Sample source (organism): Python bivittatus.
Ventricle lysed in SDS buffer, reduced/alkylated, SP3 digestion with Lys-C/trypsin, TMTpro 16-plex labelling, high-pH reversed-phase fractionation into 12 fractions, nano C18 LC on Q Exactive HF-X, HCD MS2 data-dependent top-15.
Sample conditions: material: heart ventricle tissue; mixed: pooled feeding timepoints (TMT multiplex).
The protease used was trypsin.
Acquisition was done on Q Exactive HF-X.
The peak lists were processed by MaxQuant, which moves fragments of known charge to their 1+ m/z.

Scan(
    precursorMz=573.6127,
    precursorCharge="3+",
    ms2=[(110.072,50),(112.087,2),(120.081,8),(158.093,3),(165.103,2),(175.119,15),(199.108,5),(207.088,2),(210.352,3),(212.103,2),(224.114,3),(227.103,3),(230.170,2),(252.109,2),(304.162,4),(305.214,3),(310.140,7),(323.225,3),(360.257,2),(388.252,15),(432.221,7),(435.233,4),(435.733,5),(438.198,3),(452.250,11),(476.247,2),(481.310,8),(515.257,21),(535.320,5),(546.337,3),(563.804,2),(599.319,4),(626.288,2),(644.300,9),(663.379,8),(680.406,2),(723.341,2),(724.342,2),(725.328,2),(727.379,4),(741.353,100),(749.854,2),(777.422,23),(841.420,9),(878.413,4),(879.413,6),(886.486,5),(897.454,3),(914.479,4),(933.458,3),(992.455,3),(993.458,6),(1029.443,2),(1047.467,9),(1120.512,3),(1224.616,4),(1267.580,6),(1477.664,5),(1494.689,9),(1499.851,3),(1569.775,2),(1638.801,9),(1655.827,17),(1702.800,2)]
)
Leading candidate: [TMTpro]-M[Oxidation]FQNHPET[Dehydrated]QER (confidence 90%)
PTMs: a TMTpro tag on the N-terminus, oxidation on M1 and dehydration on T8 | Theoretical neutral mass: 1717.8167 Da | Mass error: -0.2 ppm | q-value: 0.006 | From protein: Myoglobin (MB, A0A9F2N9H4) | Organism: Python bivittatus | Neutral mass: 1717.816 Da | Order taken from the database: none
Matched peaks:
175.119,y1 +R
304.162,y2 +E
432.221,y3 +Q
515.257,y4 +T[Dehydrated]
644.300,y5 +E
741.353,y6 +P
878.413,y7 +H
992.455,y8 +N
1120.512,y9 +Q
1267.580,y10 +F
452.250,b1 +[TMTpro]-M[Oxidation]
599.319,b2 +F
727.379,b3 +Q
841.420,b4 +N
158.093,y1-NH3
626.288,y5-H2O
723.341,y6-H2O
535.320,b2-CH4SO
663.379,b3-CH4SO
777.422,b4-CH4SO
914.479,b5-CH4SO
199.108,int PE-CO
212.103,int T[Dehydrated]Q
224.114,int NH-CO
227.103,int PE
252.109,int NH
310.140,int PET[Dehydrated]
438.198,int PET[Dehydrated]Q
110.072,immonium H
112.087,immonium R-NH3
120.081,immonium F
305.214,intact tag